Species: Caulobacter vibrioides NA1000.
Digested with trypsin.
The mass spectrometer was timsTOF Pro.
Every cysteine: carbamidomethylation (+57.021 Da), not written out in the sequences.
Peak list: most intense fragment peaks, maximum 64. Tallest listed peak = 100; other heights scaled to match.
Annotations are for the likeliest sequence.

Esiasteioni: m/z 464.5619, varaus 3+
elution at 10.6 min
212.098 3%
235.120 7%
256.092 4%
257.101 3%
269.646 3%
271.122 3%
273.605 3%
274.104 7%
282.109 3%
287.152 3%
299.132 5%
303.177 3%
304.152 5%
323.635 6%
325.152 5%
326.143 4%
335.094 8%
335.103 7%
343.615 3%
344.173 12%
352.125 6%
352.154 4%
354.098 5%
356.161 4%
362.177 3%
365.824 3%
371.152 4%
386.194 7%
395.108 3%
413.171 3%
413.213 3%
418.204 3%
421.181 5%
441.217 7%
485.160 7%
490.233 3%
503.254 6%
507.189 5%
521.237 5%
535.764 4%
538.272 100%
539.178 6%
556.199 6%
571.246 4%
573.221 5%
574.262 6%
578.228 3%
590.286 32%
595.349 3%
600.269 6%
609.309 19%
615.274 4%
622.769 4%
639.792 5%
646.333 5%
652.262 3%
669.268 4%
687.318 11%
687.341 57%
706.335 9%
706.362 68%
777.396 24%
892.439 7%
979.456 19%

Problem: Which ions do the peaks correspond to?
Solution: 235.120: int. PH, 256.092: int. ASD-18, 274.104: int. ASD, 325.152: b3-17, 371.152: int. SDAP, 413.213: b4, 441.217: y3, 490.233: y9^2, 538.272: y4, 574.262: y11-17^2, 600.269: b12-18^2, 609.309: y5, 615.274: b6, 639.792: y12^2, 706.362: y6, 777.396: y7, 979.456: y9

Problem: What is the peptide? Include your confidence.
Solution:
- LNNASDAPAPHER 99%

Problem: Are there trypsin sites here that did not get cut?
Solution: Zero missed sites.